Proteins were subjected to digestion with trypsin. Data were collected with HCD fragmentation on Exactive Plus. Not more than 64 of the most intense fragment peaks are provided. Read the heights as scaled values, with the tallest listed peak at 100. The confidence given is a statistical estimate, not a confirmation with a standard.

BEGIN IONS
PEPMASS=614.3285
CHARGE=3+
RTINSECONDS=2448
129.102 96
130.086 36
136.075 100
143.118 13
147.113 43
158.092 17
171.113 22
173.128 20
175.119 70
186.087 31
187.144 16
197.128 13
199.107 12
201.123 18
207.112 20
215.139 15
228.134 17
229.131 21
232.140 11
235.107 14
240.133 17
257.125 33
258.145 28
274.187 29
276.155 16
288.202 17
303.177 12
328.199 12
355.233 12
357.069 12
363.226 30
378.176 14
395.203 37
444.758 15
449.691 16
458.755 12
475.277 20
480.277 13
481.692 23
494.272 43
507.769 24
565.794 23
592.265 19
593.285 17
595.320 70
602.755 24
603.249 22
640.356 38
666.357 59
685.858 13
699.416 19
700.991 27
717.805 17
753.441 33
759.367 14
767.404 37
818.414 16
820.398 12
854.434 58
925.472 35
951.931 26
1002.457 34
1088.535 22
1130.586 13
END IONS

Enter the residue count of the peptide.
Residue count: 17.

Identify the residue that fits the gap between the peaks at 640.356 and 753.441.
The difference is 113.085, which corresponds to leucine or isoleucine (L/I), residue mass 113.084.

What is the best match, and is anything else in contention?
AGVKHFIYASTATVYGR 99%

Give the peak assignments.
{"136.075": "immonium Y", "158.092": "y(1)-17", "173.128": "internal-TV-28", "175.119": "y(1)", "201.123": "internal-TV", "207.112": "internal-YA-28", "228.134": "b(3)", "232.140": "y(2)", "235.107": "internal-YA", "378.176": "y(3)-17", "395.203": "y(3)", "458.755": "b(8)^2", "475.277": "b(5)-18", "494.272": "y(4)", "595.320": "y(5)", "640.356": "b(6)", "666.357": "y(6)", "753.441": "b(7)", "767.404": "y(7)", "854.434": "y(8)", "925.472": "y(9)", "1088.535": "y(10)"}

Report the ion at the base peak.
The ion immonium Y gives the peak at m/z 136.075; it corresponds to the immonium ion of tyrosine.

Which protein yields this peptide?
NAD-dependent epimerase/dehydratase (Moth_1589, Q2RI44), residues 100 to 116; it is shared, with other genes numbering 1.

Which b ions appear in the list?
b3, b6, b7 and b8.